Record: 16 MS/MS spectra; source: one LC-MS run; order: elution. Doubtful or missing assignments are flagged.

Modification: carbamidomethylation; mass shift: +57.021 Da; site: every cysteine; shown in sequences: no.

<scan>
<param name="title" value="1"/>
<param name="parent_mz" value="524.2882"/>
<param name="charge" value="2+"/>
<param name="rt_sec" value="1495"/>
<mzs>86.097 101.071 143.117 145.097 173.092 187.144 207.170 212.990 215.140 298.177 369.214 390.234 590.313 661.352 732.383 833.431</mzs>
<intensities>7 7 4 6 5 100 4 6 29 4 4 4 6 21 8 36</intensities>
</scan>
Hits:
  TLTAAEATAAK (confidence 99%)
Monoisotopic mass: 1046.5608 Da
Explained intensity: 91%
Peak identities:
390.234  y4
590.313  y6 +EA
661.352  y7 +A
732.383  y8 +A
833.431  y9 +T
215.140  b2 +TL
298.177  b3-H2O
369.214  b4-H2O
187.144  a2
145.097  int. TA-CO
173.092  int. TA
86.097  immonium L/I

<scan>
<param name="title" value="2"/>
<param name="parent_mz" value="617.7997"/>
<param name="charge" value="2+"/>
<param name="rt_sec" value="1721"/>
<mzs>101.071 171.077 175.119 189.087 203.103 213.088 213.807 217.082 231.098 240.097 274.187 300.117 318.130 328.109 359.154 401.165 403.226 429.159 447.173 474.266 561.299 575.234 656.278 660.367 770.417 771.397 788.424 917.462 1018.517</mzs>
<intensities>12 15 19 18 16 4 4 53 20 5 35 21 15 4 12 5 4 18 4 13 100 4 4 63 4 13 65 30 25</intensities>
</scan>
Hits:
  DTTAQVSLDER (confidence 90%)
Monoisotopic mass: 1233.5837 Da
Explained intensity: 32%
Peak identities:
175.119  y1 +R
917.462  y8
1018.517  y9 +T
217.082  b2 +DT
318.130  b3 +T
300.117  b3-H2O
189.087  a2
101.071  immonium Q

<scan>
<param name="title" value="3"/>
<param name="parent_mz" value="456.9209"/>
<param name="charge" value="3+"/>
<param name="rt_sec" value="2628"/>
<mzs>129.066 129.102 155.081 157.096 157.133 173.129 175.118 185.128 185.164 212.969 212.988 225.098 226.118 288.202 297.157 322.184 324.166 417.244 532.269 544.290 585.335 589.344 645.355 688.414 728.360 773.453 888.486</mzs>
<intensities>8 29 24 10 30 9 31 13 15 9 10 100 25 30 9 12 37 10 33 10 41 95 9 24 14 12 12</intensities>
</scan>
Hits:
  IAPGAADKIDEIR (confidence 99%)
Monoisotopic mass: 1367.7409 Da
Explained intensity: 32%
Peak identities:
175.118  y1 +R
288.202  y2 +I
417.244  y3 +E
532.269  y4 +D
645.355  y5 +I
773.453  y6 +K
544.290  y10^2+
185.128  b2 +IA
157.133  a2
226.118  int. APG
297.157  int. APGA

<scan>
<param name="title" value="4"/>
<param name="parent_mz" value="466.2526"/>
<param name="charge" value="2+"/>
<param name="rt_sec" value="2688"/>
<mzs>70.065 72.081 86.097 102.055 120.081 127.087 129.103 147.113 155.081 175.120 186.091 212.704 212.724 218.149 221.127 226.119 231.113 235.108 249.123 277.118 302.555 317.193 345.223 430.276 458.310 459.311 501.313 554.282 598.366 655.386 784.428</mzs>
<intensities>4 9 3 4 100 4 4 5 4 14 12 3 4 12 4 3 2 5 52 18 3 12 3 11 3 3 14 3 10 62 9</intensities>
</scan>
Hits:
  FEGPALAAR (confidence 99%)
Monoisotopic mass: 930.4923 Da
Explained intensity: 81%
Peak identities:
175.120  y1 +R
317.193  y3 +AA
430.276  y4 +L
501.313  y5 +A
598.366  y6 +P
655.386  y7 +G
784.428  y8 +E
277.118  b2 +FE
249.123  a2
127.087  int. GP-CO
155.081  int. GP
226.119  int. GPA
70.065  immonium P
86.097  immonium L/I
102.055  immonium E
120.081  immonium F

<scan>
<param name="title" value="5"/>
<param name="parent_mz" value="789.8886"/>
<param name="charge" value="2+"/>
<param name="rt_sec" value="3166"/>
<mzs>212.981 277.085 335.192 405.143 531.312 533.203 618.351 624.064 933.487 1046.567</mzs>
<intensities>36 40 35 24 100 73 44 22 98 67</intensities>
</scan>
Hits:
  M[Oxidation]EQQIDSLSPVTSK (confidence 99%)
Monoisotopic mass: 1577.7607 Da
Explained intensity: 89%
Peak identities:
335.192  y3 +TSK
531.312  y5 +PV
618.351  y6 +S
933.487  y9 +DSL
1046.567  y10 +I
277.085  b2 +M[Oxidation]E
405.143  b3 +Q
533.203  b4 +Q

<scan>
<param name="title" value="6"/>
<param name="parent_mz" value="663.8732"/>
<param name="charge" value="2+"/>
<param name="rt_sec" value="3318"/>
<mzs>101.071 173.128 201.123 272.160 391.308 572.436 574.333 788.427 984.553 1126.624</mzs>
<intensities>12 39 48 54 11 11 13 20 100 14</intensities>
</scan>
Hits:
  TVAAPVVDGTQLR (confidence 90%)
Monoisotopic mass: 1325.7303 Da
Explained intensity: 93%
Peak identities:
574.333  y5
788.427  y7 +VD
984.553  y9 +PV
1126.624  y11 +AA
201.123  b2 +TV
272.160  b3 +A
173.128  a2
101.071  immonium Q

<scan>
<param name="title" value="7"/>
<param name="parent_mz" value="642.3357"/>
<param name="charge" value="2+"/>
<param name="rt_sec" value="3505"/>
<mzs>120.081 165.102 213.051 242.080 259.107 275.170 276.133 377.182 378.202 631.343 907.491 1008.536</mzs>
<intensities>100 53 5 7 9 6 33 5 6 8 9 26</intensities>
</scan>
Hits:
  FQTYLEQVQK (confidence 90%)
Monoisotopic mass: 1282.6558 Da
Explained intensity: 76%
Peak identities:
275.170  y2 +QK
631.343  y5 +EQV
907.491  y7 +YL
1008.536  y8 +T
276.133  b2 +FQ
377.182  b3 +T
259.107  b2-NH3
378.202  int. TYL
120.081  immonium F

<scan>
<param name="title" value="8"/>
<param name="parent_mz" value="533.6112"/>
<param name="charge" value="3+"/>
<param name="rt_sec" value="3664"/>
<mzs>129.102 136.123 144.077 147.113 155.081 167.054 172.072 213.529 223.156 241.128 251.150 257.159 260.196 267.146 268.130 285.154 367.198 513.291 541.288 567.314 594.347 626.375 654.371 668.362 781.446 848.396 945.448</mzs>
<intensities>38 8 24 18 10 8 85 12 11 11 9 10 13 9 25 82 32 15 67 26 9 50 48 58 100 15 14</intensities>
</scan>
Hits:
  TRPWIPGTADEDLK (confidence 90%)
Monoisotopic mass: 1597.8100 Da
Explained intensity: 36%
Peak identities:
147.113  y1 +K
260.196  y2 +L
848.396  y8
945.448  y9 +P
541.288  b4
654.371  b5 +I
129.102  y1-H2O
241.128  b2-NH3
513.291  a4
626.375  a5

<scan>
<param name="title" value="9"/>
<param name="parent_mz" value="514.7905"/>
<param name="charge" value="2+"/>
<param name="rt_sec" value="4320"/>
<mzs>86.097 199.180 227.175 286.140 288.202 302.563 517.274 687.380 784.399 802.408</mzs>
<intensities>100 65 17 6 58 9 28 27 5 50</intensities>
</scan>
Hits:
  LLDGIGGDLR (confidence 90%)
Monoisotopic mass: 1027.5662 Da
Explained intensity: 98%
Peak identities:
288.202  y2 +LR
517.274  y5 +GGD
687.380  y7 +GI
802.408  y8 +D
227.175  b2 +LL
784.399  y8-H2O
199.180  a2
286.140  int. LDG
86.097  immonium L/I

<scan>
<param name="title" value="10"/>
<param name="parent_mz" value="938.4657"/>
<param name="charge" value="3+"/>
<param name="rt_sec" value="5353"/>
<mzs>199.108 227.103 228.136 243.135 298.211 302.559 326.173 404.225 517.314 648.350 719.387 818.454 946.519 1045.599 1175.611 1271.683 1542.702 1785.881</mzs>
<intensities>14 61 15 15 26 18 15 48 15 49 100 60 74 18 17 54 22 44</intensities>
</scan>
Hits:
  AIIEEYATHPGDTGSPEVQVAMLTQR (confidence 90%)
Monoisotopic mass: 2812.3702 Da
Explained intensity: 95%
Peak identities:
404.225  y3 +TQR
517.314  y4 +L
648.350  y5 +M
719.387  y6 +A
818.454  y7 +V
946.519  y8 +Q
1045.599  y9 +V
1271.683  y11 +PE
1785.881  y17
298.211  b3 +AII
1542.702  b15
199.108  int. PE-CO
227.103  int. PE
228.136  int. VQ
243.135  int. IE
326.173  int. PEV

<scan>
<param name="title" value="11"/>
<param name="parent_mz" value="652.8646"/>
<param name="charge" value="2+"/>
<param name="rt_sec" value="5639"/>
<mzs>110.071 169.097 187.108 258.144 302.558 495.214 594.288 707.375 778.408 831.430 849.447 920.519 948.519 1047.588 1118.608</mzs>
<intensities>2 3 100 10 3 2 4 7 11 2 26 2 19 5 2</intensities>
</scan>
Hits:
  ELHDVLAAVVAPA (confidence 99%)
Monoisotopic mass: 1303.7136 Da
Explained intensity: 98%
Peak identities:
187.108  y2 +PA
258.144  y3 +A
495.214  b4
594.288  b5 +V
707.375  b6 +L
778.408  b7 +A
849.447  b8 +A
948.519  b9 +V
1047.588  b10 +V
1118.608  b11 +A
169.097  y2-H2O
831.430  b8-H2O
920.519  a9
110.071  immonium H

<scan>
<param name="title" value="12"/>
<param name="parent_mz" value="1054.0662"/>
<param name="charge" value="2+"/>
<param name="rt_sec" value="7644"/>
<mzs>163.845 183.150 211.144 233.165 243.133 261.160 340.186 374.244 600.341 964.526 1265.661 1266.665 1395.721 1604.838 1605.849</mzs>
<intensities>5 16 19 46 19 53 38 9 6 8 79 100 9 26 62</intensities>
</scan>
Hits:
  FIIEPLEPGFGYTIGNALR (confidence 90%)
Monoisotopic mass: 2106.1150 Da
Explained intensity: 85%
Peak identities:
964.526  y9
1265.661  y12 +PGF
1604.838  y15 +PLE
261.160  b2 +FI
374.244  b3 +I
600.341  b5 +EP
233.165  a2
183.150  int. PL-CO
211.144  int. PL
243.133  int. IE
340.186  int. IEP
1266.665  y12 13C

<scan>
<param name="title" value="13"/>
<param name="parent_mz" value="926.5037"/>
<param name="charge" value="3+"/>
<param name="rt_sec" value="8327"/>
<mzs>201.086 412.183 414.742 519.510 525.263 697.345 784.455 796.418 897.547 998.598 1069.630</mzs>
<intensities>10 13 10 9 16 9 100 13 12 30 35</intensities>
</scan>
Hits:
  LTPEQQVGDSLAELGGLATLPEANIIK (confidence 60%)
Peak identities:
784.455  y7
897.547  y8 +L
998.598  y9 +T
1069.630  y10 +A
697.345  b6
796.418  b7 +V
201.086  int. AE
412.183  int. PEAN
525.263  int. PEANI

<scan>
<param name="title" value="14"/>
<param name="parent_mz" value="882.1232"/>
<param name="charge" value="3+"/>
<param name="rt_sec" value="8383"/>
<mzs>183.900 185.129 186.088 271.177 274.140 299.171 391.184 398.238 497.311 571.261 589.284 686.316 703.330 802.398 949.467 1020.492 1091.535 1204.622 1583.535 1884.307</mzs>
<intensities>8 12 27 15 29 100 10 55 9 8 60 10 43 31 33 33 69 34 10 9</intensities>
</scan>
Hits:
  NALVVATEDGSVGNLIAAFVNPTDEK (confidence 90%)
Monoisotopic mass: 2643.3392 Da
Explained intensity: 89%
Peak identities:
391.184  y3 +DEK
589.284  y5 +PT
703.330  y6 +N
802.398  y7 +V
949.467  y8 +F
1020.492  y9 +A
1091.535  y10 +A
1204.622  y11 +I
186.088  b2 +NA
299.171  b3 +L
398.238  b4 +V
497.311  b5 +V
571.261  y5-H2O
271.177  a3
185.129  int. AL

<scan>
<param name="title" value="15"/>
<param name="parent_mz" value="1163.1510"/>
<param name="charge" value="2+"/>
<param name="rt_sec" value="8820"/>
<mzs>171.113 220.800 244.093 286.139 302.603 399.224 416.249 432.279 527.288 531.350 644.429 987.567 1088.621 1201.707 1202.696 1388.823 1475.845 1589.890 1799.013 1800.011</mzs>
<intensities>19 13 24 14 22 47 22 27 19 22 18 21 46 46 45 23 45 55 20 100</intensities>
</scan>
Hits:
  LGLDQPLNSSVLTVEDIVATIK (confidence 90%)
Monoisotopic mass: 2324.2839 Da
Explained intensity: 50%
Peak identities:
432.279  y4
531.350  y5 +V
644.429  y6 +I
987.567  y9 +VED
1088.621  y10 +T
1201.707  y11 +L
1799.013  y17
171.113  b2 +LG
399.224  b4 +LD
527.288  b5 +Q
244.093  int. DQ
286.139  int. GLD

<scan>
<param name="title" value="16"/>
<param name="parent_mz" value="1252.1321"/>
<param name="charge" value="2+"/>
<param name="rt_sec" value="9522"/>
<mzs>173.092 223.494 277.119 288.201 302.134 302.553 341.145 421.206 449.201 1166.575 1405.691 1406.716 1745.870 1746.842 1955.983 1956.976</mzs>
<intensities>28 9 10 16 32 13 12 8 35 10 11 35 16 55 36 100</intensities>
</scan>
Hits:
  TAEFVPLPENPAAFVSGMLEDLR (confidence 90%)
Monoisotopic mass: 2502.2465 Da
Explained intensity: 51%
Peak identities:
288.201  y2 +LR
1166.575  y10
1405.691  y13 +PAA
1745.870  y16 +PEN
1955.983  y18 +PL
173.092  b2 +TA
302.134  b3 +E
449.201  b4 +F
421.206  a4
277.119  int. EF
341.145  int. PEN

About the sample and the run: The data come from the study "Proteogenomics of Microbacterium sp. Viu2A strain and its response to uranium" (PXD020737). Biological source: Microbacterium sp. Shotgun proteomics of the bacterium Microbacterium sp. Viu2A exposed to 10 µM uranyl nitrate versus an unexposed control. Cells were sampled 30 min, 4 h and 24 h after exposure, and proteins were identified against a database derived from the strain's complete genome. Conditions of this sample: strain: Viu2A. Protease used: trypsin. Measured on Q Exactive HF.